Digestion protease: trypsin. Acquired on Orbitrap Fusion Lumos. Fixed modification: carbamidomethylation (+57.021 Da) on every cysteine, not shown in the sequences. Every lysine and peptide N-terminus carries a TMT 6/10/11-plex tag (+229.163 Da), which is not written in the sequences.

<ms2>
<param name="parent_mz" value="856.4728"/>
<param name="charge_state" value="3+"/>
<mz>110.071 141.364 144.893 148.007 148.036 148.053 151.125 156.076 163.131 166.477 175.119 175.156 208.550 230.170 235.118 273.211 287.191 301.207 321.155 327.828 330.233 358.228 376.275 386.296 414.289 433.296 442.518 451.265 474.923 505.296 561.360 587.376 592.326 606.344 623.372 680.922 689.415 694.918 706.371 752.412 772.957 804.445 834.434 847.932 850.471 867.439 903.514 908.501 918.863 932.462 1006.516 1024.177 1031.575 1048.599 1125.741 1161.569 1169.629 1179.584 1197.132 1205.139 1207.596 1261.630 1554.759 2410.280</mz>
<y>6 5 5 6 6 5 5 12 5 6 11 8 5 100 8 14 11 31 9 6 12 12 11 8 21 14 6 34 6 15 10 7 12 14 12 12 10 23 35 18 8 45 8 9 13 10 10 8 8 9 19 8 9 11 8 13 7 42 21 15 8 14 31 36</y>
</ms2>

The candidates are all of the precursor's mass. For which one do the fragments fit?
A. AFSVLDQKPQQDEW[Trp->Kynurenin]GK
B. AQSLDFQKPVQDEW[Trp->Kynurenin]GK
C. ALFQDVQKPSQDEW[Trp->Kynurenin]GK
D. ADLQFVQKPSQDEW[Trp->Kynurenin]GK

The answer is C. Matched b and y ions by option: 7 for A, 7 for B, 15 for C and 12 for D.

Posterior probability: 90%
Interpreted peaks:
m/z 230.170: intact tag
m/z 273.211: a1
m/z 301.207: b1
m/z 376.275: y1
m/z 386.296: a2
m/z 414.289: b2
m/z 433.296: y2
m/z 561.360: b3
m/z 606.344: y3-NH3
m/z 623.372: y3
m/z 689.415: b4
m/z 694.918: b8++
m/z 752.412: y4
m/z 804.445: b5
m/z 850.471: parent-H2O+++
m/z 867.439: y5
m/z 903.514: b6
m/z 908.501: b12++
m/z 1031.575: b7
m/z 1161.569: y8-H2O
m/z 1179.584: y8